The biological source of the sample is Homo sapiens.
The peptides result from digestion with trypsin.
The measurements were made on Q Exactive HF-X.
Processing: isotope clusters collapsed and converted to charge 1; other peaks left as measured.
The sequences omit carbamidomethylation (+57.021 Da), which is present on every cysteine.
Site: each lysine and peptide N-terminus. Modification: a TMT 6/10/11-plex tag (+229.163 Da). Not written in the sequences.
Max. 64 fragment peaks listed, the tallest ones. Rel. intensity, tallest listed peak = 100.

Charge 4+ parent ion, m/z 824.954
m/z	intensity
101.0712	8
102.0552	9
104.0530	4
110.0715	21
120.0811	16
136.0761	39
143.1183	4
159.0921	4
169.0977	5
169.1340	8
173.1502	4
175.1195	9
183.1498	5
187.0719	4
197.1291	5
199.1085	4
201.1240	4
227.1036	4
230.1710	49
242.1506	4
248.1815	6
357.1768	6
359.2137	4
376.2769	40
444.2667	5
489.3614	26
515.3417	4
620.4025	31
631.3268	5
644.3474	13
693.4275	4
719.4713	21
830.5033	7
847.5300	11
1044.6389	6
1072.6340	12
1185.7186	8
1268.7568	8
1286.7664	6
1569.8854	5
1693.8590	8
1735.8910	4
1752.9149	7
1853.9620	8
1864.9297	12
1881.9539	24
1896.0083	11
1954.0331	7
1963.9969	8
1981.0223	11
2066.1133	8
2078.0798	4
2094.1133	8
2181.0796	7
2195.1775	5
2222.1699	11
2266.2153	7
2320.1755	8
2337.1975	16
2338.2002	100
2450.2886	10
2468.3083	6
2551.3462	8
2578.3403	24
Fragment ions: imm. Q 101.0712 | imm. E 102.0552 | imm. M 104.0530 | whole tag 230.1710 | int LQD 357.1768 | b1 359.2137 | y1 376.2769 | y2 489.3614 | y3 620.4025 | b4 644.3474 | y4 719.4713 | y5-NH3 830.5033 | y5 847.5300 | b14-NH3 1735.8910 | b14 1752.9149 | a15 1853.9620 | b15-NH3 1864.9297 | b15 1881.9539 | b16-NH3 1963.9969 | b16 1981.0223 | a17 2066.1133 | b17 2094.1133 | b18 2222.1699 | b19-NH3 2320.1755 | b19 2337.1975 | b20 2450.2886 | b21 2578.3403
Possible sequences: {"EVADEVTRPRPSGEEVLQDIQVMLK": 0.99}
Modified residues: only the fixed ones | Elemental formula: C137[13C]8H244N36[15N]2O46S | Calculated mass: 3295.7852 Da | Share of listed intensity explained: 51% | Bond coverage: 13 of 24 | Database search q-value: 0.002 | Organism: Homo sapiens | Precursor neutral mass: 3295.787 Da